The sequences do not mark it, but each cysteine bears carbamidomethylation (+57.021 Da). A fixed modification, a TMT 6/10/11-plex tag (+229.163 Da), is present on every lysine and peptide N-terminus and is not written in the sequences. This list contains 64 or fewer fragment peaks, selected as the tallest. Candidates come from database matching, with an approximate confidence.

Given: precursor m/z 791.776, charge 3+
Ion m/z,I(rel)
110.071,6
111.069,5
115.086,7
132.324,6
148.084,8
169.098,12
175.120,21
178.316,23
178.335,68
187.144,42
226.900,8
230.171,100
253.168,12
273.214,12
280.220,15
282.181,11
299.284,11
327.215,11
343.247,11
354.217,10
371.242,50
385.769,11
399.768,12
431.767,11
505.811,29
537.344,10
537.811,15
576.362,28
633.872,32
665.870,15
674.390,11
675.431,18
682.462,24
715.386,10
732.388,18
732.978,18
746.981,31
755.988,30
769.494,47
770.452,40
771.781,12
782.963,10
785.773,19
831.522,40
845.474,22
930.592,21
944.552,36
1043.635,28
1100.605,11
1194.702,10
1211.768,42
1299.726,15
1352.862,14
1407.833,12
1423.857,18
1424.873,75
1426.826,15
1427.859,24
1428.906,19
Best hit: KM[Oxidation]QPDQQVVINCAIVR
Est. probability: 0.90
Next best: none found
Mods: oxidation on M2
Molecular formula: C96[13C]8H179N27[15N]2O29S2
Calculated mass: 2372.3074 Da
Bonds covered: 7 of 15
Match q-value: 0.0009
Protein: Vasodilator-stimulated phosphoprotein (VASP, P50552)
Residues: 53-68
Protein's organism: Homo sapiens
Neutral mass: 2372.306 Da
Marked peaks: 175.120 -> y1; 230.171 -> intact tag; 431.767 -> b3++; 537.811 -> b5++; 665.870 -> b7++; 715.386 -> b8++; 732.388 -> y6; 770.452 -> parent-CH4SO+++; 785.773 -> parent-H2O+++; 845.474 -> y7; 944.552 -> y8; 1299.726 -> y11

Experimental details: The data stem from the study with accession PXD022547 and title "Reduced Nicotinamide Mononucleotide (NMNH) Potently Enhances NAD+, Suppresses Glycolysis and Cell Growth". The sample originates from Homo sapiens. Digest: trypsin. Mass spectrometer Orbitrap Fusion Lumos, fragmentation HCD.